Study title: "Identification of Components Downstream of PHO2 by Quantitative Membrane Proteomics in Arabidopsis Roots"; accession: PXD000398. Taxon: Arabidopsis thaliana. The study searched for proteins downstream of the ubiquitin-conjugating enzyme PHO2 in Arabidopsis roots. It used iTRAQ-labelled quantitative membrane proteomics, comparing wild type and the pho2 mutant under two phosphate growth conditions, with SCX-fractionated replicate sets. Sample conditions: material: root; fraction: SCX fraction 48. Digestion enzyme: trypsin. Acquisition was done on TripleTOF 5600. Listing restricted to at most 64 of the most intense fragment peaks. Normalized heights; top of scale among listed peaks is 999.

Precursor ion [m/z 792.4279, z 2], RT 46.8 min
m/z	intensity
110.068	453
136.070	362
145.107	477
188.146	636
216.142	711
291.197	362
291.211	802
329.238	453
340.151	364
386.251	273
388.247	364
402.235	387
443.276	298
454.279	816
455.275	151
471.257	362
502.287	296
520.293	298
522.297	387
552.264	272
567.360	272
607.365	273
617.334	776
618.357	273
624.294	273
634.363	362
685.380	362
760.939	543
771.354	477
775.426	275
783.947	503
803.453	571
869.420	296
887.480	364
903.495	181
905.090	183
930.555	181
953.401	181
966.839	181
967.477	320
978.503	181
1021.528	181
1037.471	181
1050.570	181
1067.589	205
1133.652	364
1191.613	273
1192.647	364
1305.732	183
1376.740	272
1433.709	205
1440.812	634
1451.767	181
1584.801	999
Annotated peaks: 291.211 is y_1 +K[iTRAQ4plex]; 454.279 is y_2 +Y; 617.334 is y_3 +Y; 803.453 is y_5 +SV; 216.142 is b_1 +[iTRAQ4plex]-A; 386.251 is b_3 +IG; 634.363 is b_5 +TF; 1191.613 is y_9-CH4SO; 903.495 is b_8-CH4SO; 145.107 is intact tag
Suggested sequence: [iTRAQ4plex]-AIGTFM[Oxidation]SVYYK[iTRAQ4plex]
Probability: 99%
Molecular formula: C69[13C]6H114N14[15N]2O19S | Precursor error: +6.5 ppm | Explained intensity: 27% | Bond coverage: 7 of 10 | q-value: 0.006 | Residues the ladder does not order: I2-G3, T4-F5, S7-V8